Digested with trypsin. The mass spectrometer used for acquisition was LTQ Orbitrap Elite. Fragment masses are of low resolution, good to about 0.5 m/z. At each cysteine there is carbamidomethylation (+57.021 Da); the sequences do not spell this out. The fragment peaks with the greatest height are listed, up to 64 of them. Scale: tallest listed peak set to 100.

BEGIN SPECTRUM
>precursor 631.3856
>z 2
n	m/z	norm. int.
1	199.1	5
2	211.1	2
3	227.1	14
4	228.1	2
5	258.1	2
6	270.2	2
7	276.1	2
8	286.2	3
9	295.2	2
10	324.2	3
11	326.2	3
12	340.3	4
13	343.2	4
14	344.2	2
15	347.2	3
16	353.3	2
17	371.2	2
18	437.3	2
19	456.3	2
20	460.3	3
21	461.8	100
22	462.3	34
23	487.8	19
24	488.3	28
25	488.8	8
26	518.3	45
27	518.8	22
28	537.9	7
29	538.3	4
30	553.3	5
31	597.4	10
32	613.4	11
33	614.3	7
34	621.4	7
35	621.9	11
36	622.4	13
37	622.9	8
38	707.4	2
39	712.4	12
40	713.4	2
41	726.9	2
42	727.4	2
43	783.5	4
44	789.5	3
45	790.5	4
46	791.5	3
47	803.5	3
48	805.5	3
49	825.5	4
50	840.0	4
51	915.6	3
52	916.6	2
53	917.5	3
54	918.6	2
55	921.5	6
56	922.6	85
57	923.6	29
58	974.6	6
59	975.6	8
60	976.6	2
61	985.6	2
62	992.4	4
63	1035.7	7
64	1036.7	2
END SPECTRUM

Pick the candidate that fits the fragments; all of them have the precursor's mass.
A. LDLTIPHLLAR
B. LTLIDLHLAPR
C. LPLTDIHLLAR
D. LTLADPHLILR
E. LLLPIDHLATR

Candidate E.

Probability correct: 99%
Fragment annotation:
227.1,b2
276.1,y2
340.3,b3
347.2,y3
460.3,y4
461.8,y8++
518.3,y9++
597.4,y5
622.4,prec-H2O++
712.4,y6
713.4,y6 isotope
825.5,y7
915.6,b8
922.6,y8
923.6,y8 isotope
1035.7,y9
1036.7,y9 isotope